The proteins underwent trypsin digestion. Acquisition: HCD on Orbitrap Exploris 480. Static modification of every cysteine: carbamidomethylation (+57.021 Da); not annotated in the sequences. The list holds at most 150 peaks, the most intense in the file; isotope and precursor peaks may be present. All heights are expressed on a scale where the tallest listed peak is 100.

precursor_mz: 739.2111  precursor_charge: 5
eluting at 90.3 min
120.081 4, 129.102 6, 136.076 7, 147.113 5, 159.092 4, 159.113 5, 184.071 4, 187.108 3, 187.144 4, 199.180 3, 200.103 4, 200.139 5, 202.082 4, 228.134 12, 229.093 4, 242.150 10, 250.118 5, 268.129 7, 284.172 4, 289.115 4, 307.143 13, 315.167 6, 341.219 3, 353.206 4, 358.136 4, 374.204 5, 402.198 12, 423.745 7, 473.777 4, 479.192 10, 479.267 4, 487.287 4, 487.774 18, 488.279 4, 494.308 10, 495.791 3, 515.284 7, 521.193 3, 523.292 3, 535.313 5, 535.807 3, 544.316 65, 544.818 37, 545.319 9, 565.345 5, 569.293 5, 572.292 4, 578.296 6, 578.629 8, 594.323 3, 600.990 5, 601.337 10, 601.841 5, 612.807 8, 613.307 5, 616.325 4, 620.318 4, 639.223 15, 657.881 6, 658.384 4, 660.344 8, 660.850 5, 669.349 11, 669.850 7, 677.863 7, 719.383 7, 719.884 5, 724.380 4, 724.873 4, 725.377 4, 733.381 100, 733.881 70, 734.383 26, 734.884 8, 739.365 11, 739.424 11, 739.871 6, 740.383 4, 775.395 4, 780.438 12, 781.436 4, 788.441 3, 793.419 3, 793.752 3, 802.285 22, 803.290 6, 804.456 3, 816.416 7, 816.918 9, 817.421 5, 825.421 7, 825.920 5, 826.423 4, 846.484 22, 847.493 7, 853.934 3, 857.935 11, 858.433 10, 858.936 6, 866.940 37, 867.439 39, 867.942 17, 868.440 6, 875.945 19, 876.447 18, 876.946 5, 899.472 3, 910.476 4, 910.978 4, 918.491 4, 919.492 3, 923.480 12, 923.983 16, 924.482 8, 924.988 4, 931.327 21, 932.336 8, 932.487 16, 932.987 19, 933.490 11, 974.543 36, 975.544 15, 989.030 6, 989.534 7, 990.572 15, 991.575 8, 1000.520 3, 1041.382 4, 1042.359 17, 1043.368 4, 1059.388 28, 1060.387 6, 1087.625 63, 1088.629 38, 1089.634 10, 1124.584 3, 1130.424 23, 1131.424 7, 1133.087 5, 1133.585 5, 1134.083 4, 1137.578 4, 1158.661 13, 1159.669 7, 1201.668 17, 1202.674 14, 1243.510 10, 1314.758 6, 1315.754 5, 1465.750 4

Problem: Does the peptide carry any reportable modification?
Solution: No, none.

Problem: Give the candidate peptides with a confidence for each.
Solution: RSNQQTLATHSLQPSTILSSNIINPPISQAPIHK
Chance of being right: 90%

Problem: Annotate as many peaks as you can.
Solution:
m/z 129.102: y1-H2O
m/z 147.113: y1
m/z 184.071: SN-H2O internal
m/z 200.103: QA internal
m/z 200.139: NI-CO internal
m/z 202.082: SN internal
m/z 228.134: NI internal
m/z 242.150: LQ internal
m/z 284.172: y2
m/z 289.115: SSN internal
m/z 315.167: SNI internal
m/z 341.219: NII internal
m/z 402.198: LSSN internal
m/z 494.308: y4
m/z 495.791: y9^2
m/z 535.313: y10-H2O^2
m/z 535.807: y10-NH3^2
m/z 544.316: y10^2
m/z 544.818: y10^2 M+1
m/z 545.319: y10^2 M+2
m/z 565.345: y5
m/z 569.293: b10^2
m/z 594.323: PPISQA internal
m/z 601.337: y11^2
m/z 601.841: y11^2 M+1
m/z 612.807: b11^2
m/z 613.307: b11^2 M+1
m/z 657.881: y12^2
m/z 658.384: y12^2 M+1
m/z 660.344: b12-H2O^2
m/z 660.850: b12-H2O^2 M+1
m/z 669.349: b12^2
m/z 669.850: b12^2 M+1
m/z 724.380: b13-H2O^2
m/z 733.381: b13^2
m/z 733.881: b13^2 M+1
m/z 734.383: b13^2 M+2
m/z 734.884: b13^2 M+3
m/z 780.438: y7
m/z 781.436: y7 M+1
m/z 793.419: b22^3
m/z 793.752: b22^3 M+1
m/z 816.416: b15-H2O^2
m/z 816.918: b15-H2O^2 M+1
m/z 817.421: b15-H2O^2 M+2
m/z 825.421: b15^2
m/z 825.920: b15^2 M+1
m/z 826.423: b15^2 M+2
m/z 866.940: b16-H2O^2
m/z 867.439: b16-H2O^2 M+1
m/z 867.942: b16-H2O^2 M+2
m/z 868.440: b16-H2O^2 M+3
m/z 875.945: b16^2
m/z 876.447: b16^2 M+1
m/z 876.946: b16^2 M+2
m/z 899.472: b8
m/z 923.480: b17-H2O^2
m/z 923.983: b17-H2O^2 M+1
m/z 924.482: b17-H2O^2 M+2
m/z 924.988: b17-H2O^2 M+3
m/z 932.487: b17^2
m/z 932.987: b17^2 M+1
m/z 933.490: b17^2 M+2
m/z 989.030: b18^2
m/z 989.534: b18^2 M+1
m/z 990.572: y9
m/z 991.575: y9 M+1
m/z 1000.520: b9
m/z 1087.625: y10
m/z 1088.629: y10 M+1
m/z 1089.634: y10 M+2
m/z 1133.087: b21^2
m/z 1133.585: b21^2 M+1
m/z 1134.083: b21^2 M+2
m/z 1137.578: b10
m/z 1201.668: y11
m/z 1202.674: y11 M+1
m/z 1314.758: y12
m/z 1315.754: y12 M+1
m/z 1465.750: b13

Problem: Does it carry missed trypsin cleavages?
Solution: It contains 1, located after R1.